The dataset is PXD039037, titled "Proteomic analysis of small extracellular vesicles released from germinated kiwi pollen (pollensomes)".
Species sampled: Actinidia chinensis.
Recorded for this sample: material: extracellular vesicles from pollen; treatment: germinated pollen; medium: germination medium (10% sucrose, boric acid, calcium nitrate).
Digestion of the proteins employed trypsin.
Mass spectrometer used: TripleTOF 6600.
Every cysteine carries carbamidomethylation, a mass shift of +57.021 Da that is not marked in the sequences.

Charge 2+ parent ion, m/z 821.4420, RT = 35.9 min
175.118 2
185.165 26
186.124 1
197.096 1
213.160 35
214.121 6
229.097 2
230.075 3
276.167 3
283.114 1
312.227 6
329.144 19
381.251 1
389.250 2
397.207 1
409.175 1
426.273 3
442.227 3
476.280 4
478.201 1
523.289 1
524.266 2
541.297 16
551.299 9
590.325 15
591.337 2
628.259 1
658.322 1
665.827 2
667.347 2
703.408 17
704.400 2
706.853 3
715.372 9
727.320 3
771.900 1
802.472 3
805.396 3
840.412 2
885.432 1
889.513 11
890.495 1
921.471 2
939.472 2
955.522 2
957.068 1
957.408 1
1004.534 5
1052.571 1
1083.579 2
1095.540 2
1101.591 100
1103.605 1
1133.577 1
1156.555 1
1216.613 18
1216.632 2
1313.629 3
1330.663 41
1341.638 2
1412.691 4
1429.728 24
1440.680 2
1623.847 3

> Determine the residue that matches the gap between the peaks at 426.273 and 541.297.
The gap amounts to 115.024; the matching residue is aspartate (D) at residue mass 115.027.

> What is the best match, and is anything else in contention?
VIVNDPDSVINSLTR
Probability correct: 99%
Could also be: none close

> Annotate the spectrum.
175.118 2 y(1)
185.165 26 a(2)
186.124 1 ?
197.096 1 ?
213.160 35 b(2)
214.121 6 ?
229.097 2 ?
230.075 3 internal ND
276.167 3 y(2)
283.114 1 ?
312.227 6 b(3)
329.144 19 internal VND
381.251 1 ?
389.250 2 y(3)
397.207 1 ?
409.175 1 ?
426.273 3 b(4)
442.227 3 internal IVND
476.280 4 y(4)
478.201 1 ?
523.289 1 b(5)-H2O
524.266 2 b(5)-NH3
541.297 16 b(5)
551.299 9 y(10)²⁺
590.325 15 y(5)
591.337 2 ?
628.259 1 ?
658.322 1 ?
665.827 2 y(12)²⁺
667.347 2 ?
703.408 17 y(6)
704.400 2 ?
706.853 3 y(13)-NH3²⁺
715.372 9 y(13)²⁺
727.320 3 ?
771.900 1 y(14)²⁺
802.472 3 y(7)
805.396 3 ?
840.412 2 b(8)
885.432 1 ?
889.513 11 y(8)
890.495 1 ?
921.471 2 b(9)-H2O
939.472 2 b(9)
955.522 2 ?
957.068 1 ?
957.408 1 ?
1004.534 5 y(9)
1052.571 1 b(10)
1083.579 2 y(10)-H2O
1095.540 2 ?
1101.591 100 y(10)
1103.605 1 ?
1133.577 1 ?
1156.555 1 ?
1216.613 18 y(11)
1216.632 2 ?
1313.629 3 y(12)-NH3
1330.663 41 y(12)
1341.638 2 ?
1412.691 4 y(13)-NH3
1429.728 24 y(13)
1440.680 2 ?
1623.847 3 ?

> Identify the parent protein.
Eukaryotic translation initiation factor 2 subunit alpha like (CEY00_Acc01543, A0A2R6RWQ4), residues 151 to 165; number of other genes with the same peptide: 1.